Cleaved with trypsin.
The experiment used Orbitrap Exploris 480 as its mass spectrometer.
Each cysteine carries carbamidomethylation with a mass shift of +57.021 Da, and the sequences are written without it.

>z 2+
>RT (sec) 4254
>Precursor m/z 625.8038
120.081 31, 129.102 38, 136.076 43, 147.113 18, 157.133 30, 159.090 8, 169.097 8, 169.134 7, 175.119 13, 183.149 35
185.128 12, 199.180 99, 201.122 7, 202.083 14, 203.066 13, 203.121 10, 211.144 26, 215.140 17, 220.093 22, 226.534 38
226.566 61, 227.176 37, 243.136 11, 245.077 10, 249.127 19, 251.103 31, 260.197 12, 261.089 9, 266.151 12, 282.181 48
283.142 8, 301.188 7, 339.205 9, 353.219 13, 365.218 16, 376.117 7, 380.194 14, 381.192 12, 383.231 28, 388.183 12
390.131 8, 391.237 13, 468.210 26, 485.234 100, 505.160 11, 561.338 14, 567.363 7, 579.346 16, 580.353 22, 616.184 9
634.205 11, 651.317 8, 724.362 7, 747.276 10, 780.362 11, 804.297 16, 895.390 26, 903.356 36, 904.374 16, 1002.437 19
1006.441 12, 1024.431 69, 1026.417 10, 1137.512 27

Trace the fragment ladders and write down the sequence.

Precursor record: m/z 625.8038 | charge 2+ | neutral mass 1249.593 Da.

y ladder, read from the C-terminal end, beginning with water plus a proton (19.018):
y1 147.113: +128.095 = K
y2 260.197: +113.084 = L/I
y3 391.237: +131.040 = M
y5 651.317: +260.080 = possibly E + M
y6 780.362: +129.045 = E
y7 895.390: +115.028 = D
y8 1024.431: +129.041 = E
y9 1137.512: +113.081 = L/I
Final y -> MH+: 113.09 = L/I

Result: LLEDE[260.080]MLK, incomplete where a mass is shown. I and L are not distinguished.

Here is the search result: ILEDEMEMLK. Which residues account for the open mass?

260.080: ME, 260.083 by calculation
Calculated mass 1249.593 Da; observed 1249.593 Da.

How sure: 99%
Interpreted peaks: 129.10 -> y1-H2O, 147.11 -> y1, 199.18 -> a2, 227.18 -> b2, 260.20 -> y2, 376.12 -> int DEM, 390.13 -> int EME, 391.24 -> y3, 505.16 -> int EDEM, 651.32 -> y5, 780.36 -> y6, 895.39 -> y7, 1024.43 -> y8, 1137.51 -> y9